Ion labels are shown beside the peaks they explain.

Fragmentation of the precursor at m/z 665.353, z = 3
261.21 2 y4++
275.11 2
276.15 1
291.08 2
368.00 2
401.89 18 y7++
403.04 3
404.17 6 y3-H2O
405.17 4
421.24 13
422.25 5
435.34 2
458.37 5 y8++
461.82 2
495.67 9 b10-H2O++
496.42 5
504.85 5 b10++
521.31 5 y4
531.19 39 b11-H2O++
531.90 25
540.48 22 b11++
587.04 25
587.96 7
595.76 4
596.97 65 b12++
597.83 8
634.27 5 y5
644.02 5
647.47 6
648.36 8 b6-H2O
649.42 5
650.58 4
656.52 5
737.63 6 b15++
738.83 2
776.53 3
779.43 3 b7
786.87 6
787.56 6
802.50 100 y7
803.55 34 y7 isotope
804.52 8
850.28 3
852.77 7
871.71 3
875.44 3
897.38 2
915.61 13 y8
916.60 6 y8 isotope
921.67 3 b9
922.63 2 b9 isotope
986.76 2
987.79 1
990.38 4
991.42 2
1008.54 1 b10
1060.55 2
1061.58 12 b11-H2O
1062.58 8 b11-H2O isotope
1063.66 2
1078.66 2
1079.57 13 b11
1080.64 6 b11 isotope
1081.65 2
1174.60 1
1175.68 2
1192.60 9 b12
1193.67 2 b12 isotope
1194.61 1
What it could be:
#1 YAIC[Carbamidomethyl]SALAASALPALVM[Carbamidomethyl]SK (low, 50%)
#2 YAIC[Carbamidomethyl]SALAASALPALVMSK[Carbamidomethyl] (very low, 15%)
#3 something unlisted (very low, 35%)
Precursor neutral mass: 1993.037 Da

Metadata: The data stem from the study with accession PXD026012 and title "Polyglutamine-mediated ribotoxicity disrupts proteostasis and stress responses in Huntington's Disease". Species in the dataset: Homo sapiens and Mus musculus. The study asks how polyglutamine-expanded huntingtin disrupts translation, leading to ribosome pausing, collisions and eIF5A depletion in Huntington's disease models. Proteomics was done on isolated polysomes, including RNase-digested polysomes, and on detergent-resistant aggregate fractions from HD mouse brain and cultured cells. Experimental condition: method: CID, ion trap MS/MS peak list (MaxQuant). Proteolysis was carried out with trypsin. Fragment masses are of low resolution, good to about 0.5 m/z.